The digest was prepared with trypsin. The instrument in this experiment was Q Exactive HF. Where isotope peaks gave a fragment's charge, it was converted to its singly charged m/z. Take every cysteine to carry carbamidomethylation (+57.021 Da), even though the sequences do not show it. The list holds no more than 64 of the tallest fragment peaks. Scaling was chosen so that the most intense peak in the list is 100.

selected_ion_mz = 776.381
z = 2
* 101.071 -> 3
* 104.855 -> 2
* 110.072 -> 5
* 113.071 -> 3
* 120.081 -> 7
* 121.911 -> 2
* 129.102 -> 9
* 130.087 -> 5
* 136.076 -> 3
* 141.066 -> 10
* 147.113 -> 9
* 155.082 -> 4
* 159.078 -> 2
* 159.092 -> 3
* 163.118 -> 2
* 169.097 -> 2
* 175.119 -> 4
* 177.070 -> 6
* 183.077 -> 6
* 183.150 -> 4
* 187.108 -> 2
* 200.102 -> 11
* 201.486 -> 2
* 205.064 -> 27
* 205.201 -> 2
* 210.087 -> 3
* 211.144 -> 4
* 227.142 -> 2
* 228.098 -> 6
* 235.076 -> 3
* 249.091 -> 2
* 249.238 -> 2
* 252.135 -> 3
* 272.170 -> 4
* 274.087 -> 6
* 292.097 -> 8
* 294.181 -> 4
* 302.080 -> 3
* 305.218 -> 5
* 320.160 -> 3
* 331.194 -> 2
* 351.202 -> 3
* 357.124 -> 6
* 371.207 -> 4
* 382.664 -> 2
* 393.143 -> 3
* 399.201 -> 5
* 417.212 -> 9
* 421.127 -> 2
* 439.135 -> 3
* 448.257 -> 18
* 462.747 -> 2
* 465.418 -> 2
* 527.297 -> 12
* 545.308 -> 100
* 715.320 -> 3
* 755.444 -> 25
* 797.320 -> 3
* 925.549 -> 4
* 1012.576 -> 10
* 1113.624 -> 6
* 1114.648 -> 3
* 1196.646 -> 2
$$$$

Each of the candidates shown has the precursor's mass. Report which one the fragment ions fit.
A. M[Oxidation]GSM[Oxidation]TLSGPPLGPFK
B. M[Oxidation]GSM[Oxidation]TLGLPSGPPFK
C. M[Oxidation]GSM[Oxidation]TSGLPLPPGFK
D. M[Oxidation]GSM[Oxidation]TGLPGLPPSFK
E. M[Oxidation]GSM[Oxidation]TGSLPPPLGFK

(C)
Matches (b and y ions) = 10 for A, 8 for B, 13 for C, 7 for D and 10 for E.

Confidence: firm
Fragment ions: imm F at 120.081, y1-18 at 129.102, y1-17 at 130.087, b2-64 at 141.066, y1 at 147.113, int PG at 155.082, a2 at 177.070, int LP-28 at 183.150, b2 at 205.064, int LP at 211.144, b3-64 at 228.098, int SM[Oxidation] at 235.076, int M[Oxidation]T at 249.091, int PPG at 252.135, b3-18 at 274.087, b3 at 292.097, y2 at 294.181, y3 at 351.202, int GSM[Oxidation]T at 393.143, int PPGF at 399.201, b4 at 439.135, y4 at 448.257, y5 at 545.308, y7 at 755.444, b8 at 797.320, y9 at 925.549, y10 at 1012.576, y11 at 1113.624